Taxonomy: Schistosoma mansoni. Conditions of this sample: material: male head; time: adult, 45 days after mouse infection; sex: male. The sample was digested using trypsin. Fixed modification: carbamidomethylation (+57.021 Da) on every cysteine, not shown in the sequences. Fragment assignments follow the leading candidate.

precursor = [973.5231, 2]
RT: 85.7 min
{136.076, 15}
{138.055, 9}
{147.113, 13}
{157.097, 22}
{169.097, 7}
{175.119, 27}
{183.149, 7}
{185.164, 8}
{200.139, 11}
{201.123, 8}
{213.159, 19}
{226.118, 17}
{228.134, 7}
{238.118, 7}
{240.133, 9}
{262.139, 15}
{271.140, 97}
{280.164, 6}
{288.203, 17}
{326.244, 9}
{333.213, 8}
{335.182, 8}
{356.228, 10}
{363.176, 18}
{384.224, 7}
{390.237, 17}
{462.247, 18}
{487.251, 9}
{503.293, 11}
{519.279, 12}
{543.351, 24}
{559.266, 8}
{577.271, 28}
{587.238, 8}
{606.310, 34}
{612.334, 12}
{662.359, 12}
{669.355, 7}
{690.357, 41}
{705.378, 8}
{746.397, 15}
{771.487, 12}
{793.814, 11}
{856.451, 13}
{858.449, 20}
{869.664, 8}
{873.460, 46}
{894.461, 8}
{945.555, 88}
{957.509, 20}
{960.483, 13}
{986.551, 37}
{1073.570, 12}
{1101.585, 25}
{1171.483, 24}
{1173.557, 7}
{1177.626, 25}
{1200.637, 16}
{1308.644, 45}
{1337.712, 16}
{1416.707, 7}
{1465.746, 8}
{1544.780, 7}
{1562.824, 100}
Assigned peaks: 1562.824: y15; 271.140: b3; 873.460: y8; 986.551: y9; 606.310: y5; 577.271: internal PGAHVD; 1101.585: y10; 157.097: b2; 462.247: internal PGAHV; 363.176: internal PGAH; 390.237: y3; 226.118: internal PGA; 1200.637: y11; 1337.712: y12; 262.139: y2; 746.397: b8; 856.451: y8-NH3; 147.113: y1; 960.483: b10; 1073.570: b11; 662.359: b14-NH3++; 612.334: b13-H2O++; 519.279: y4; 200.139: internal NL-CO; 356.228: a4; 705.378: y6; 1465.746: y14; 169.097: internal PA; 669.355: y12++; 228.134: internal NL; 384.224: b4; 1544.780: y15-H2O
Peptide candidates:
#1 GVNLPGAHVDLPAVSEKDK	99%
Modified residues: none
Molecular formula: C85H140N24O28
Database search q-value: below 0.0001
Protein match: Pyruvate kinase (A0A3Q0KH21)
Taxon: Schistosoma mansoni